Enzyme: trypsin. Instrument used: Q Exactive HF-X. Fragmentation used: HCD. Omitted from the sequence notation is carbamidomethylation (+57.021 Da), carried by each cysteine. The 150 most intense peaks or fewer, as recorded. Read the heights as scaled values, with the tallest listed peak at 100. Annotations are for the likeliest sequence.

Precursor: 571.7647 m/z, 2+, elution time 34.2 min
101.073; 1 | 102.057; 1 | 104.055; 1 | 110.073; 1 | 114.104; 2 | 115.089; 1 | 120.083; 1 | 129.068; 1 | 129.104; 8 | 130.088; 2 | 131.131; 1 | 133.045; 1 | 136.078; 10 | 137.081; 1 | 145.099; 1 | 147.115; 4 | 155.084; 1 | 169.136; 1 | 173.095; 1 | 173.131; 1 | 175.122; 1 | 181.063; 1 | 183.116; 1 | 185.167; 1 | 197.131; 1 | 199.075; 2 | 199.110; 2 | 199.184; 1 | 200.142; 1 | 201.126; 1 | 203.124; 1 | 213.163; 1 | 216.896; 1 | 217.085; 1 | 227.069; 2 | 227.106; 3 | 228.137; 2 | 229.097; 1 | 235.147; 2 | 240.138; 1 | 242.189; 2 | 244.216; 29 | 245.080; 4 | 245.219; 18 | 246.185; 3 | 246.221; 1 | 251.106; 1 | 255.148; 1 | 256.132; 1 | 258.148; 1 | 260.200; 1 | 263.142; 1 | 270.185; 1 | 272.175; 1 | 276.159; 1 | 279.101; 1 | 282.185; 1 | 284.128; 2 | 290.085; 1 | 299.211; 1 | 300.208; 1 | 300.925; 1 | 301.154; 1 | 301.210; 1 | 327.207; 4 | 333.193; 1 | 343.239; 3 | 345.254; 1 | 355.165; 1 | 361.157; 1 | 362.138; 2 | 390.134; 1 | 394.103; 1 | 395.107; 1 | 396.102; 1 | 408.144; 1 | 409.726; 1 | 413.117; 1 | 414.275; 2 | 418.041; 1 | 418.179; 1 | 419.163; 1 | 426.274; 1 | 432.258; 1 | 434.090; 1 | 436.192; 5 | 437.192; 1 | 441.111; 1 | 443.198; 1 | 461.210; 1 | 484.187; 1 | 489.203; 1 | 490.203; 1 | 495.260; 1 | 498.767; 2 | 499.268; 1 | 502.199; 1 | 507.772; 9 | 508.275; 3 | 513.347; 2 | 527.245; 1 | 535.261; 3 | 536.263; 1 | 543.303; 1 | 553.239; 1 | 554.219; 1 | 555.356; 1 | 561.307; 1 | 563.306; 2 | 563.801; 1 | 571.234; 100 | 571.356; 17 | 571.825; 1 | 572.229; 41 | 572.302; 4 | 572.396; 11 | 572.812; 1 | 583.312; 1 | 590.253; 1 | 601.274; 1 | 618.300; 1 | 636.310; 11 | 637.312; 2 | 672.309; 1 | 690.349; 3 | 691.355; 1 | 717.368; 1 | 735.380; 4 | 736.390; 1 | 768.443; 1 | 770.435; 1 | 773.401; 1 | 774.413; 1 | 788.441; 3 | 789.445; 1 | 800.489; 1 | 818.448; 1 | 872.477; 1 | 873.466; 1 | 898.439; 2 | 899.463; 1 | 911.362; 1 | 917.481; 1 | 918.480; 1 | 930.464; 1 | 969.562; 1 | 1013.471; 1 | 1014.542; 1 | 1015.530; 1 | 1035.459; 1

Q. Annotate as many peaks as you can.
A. 147.12 [y1], 276.16 [y2], 436.19 [y3], 535.26 [y4], 636.31 [y5], 735.38 [y6], 898.44 [y7], 1013.47 [y8], 245.08 [b2], 408.14 [b3], 129.10 [y1-H2O], 130.09 [y1-NH3], 258.15 [y2-H2O], 418.18 [y3-H2O], 419.16 [y3-NH3], 618.30 [y5-H2O], 717.37 [y6-H2O], 227.07 [b2-H2O], 390.13 [b3-H2O], 489.20 [b4-H2O], 590.25 [b5-H2O], 102.06 [a1], 217.09 [a2], 361.16 [TVC internal], 490.20 [TVCE internal], 133.05 [imm(C(cam))], 136.08 [imm(Y)], 137.08 [imm(Y) 13C], 437.19 [y3 13C], 536.26 [y4 13C], 637.31 [y5 13C]

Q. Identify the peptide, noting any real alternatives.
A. EDYVTVCEK
Est. probability: 99%
Next best: n/a

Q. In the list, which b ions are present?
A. b2 and b3.

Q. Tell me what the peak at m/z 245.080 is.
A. m/z: 245.080 | Ion: b2 | Description: the first 2 residues (ED), charge 1+

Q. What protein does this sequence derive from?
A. Dihydroorotate dehydrogenase (pyrD, A0AAW9K2G5, Carnobacterium maltaromaticum), residues 106 to 114.

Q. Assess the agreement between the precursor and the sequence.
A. The theoretical value, m/z 571.7553, yields a relative error of +16.4 ppm.